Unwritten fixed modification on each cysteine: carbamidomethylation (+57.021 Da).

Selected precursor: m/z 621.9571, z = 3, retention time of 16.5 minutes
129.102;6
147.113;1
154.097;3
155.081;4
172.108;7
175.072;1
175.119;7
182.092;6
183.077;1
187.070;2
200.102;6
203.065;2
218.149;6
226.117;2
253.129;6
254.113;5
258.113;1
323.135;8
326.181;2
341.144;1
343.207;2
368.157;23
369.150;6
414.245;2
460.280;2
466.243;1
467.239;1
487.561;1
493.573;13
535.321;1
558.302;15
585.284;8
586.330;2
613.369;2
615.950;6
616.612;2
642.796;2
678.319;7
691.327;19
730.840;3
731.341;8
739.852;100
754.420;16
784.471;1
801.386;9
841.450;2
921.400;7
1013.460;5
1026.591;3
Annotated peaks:
mz,ion
175.119,y1
343.207,y3
172.108,y3^2+
414.245,y4
558.302,y6
801.386,y9
1013.460,y11
585.284,y12^2+
642.796,y13^2+
691.327,y14^2+
739.852,y15^2+
200.102,b2
326.181,y3-NH3
730.840,y15-H2O^2+
731.341,y15-NH3^2+
182.092,b2-H2O
183.077,b2-NH3
253.129,b3-H2O
254.113,b3-NH3
368.157,b4-H2O
615.950,precursor-H2O^3+
175.072,int(DS-CO)
187.070,int(AD)
203.065,int(DS)
226.117,int(GAP)
341.144,int(PDAG)
466.243,int(PPDR)
678.319,int(PPDRPD)
Match: QAADPPDRPDAGDSGAPAR (prob. 0.99)
Modifications: none
Bond coverage: 11 of 18
Residues the ladder does not order: Q1-A2, A3-D4, P9-D10, A11-D13, S14-G15, P17-A18

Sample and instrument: In terms of species, the sample is from Frankia alni ACN14a. Proteomic profiling of the nitrogen-fixing actinobacterium Frankia alni ACN14a to define proteins involved in its molecular dialogue with its actinorhizal plant host. Sample details: strain: ACN14a. Protease used: trypsin. The experiment used Q Exactive as its mass spectrometer.